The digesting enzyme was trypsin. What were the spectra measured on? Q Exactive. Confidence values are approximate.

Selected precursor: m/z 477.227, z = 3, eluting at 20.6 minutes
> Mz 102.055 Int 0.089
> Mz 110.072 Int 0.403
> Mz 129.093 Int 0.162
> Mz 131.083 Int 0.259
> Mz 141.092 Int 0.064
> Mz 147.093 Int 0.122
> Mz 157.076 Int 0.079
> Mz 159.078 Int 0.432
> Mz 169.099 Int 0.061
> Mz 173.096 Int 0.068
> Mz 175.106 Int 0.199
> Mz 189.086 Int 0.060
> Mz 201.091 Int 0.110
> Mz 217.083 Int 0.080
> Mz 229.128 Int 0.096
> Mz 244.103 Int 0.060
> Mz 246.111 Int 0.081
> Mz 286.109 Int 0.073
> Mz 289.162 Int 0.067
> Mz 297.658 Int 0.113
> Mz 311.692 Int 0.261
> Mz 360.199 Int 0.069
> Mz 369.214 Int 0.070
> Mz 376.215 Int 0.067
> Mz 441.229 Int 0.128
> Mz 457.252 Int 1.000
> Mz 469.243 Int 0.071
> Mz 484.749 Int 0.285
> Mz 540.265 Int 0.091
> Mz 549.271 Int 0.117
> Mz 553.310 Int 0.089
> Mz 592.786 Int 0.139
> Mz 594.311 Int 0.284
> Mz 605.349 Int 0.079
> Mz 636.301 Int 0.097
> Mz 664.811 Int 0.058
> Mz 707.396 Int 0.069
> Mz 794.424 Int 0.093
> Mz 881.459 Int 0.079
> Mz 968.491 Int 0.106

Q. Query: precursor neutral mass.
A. 1428.659 Da [(m/z − 1.00728) × 3].

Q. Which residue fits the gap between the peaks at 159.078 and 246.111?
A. Difference 87.033, in line with serine (S) (residue mass 87.032).

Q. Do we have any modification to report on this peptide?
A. No, there is none to report.

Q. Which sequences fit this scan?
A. TGSSESSSLHPAGGR
Chance of being right: 99%

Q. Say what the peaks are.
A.
| m/z | ion |
|---|---|
| 457.252 | y5 |
| 159.078 | b2 |
| 110.072 | immonium H |
| 484.749 | y10^2 |
| 594.311 | y6 |
| 131.083 | a2 |
| 592.786 | y12^2 |
| 441.229 | y9^2 |
| 549.271 | y11^2 |
| 297.658 | y6^2 |
| 968.491 | y10 |
| 636.301 | y13^2 |
| 229.128 | y5^2 |
| 794.424 | y8 |
| 540.265 | y11-H2O^2 |
| 102.055 | immonium E |
| 246.111 | b3 |
| 217.083 | internal SE |
| 881.459 | y9 |
| 707.396 | y7 |
| 360.199 | y4 |
| 289.162 | y3 |
| 169.099 | internal PA |
| 189.086 | internal SE-CO |
| 664.811 | y14^2 |

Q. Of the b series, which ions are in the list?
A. b2 and b3.

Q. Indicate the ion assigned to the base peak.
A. m/z 457.252, ion y5, the last 5 residues (PAGGR), charge 1+.

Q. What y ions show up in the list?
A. y3, y4, y5, y6, y7, y8, y9, y10, y11, y12, y13 and y14.